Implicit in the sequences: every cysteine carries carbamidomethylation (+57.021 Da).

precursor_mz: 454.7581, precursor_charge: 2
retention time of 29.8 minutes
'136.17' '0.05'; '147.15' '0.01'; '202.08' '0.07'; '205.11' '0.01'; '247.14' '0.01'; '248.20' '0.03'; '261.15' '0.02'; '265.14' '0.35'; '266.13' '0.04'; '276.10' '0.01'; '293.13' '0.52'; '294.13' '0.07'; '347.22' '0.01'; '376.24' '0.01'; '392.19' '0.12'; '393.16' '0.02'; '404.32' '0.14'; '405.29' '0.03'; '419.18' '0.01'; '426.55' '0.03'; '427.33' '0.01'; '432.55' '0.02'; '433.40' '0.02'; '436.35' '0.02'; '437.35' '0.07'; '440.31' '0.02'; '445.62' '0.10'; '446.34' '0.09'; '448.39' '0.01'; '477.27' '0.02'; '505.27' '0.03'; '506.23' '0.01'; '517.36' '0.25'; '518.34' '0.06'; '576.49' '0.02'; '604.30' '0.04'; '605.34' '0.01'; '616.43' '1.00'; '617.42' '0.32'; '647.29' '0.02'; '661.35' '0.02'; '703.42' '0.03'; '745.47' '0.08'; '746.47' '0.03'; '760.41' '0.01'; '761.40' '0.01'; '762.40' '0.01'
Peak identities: 147.15 is y1 +K, 248.20 is y2 +T, 404.32 is y4 +GV, 517.36 is y5 +L, 616.43 is y6 +V, 745.47 is y7 +E, 293.13 is b2 +YE, 392.19 is b3 +V, 505.27 is b4 +L, 265.14 is a2, 445.62 is parent-H2O²⁺, 393.16 is b3 iso1, 405.29 is y4 iso1, 506.23 is b4 iso1, 518.34 is y5 iso1, 617.42 is y6 iso1, 746.47 is y7 iso1
Ranking:
- YEVLGVTK: 99%
Chemical formula: C42H69N9O13; Precursor mass error: +0.2 ppm; Matched intensity: 79%; Cleavages seen: 6 of 7; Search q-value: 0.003; Peptide ends: one end was not made by the enzyme; Order not fixed by the main ion series: G5-V6

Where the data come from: Recorded for this sample: run type: standard; material: synthetic tryptic peptide pool. The fragmentation method was CID, and the measurements were made on Orbitrap Fusion ETD. Low-resolution MS/MS; allow 0.5 m/z on fragment masses. Source: synthetic peptides.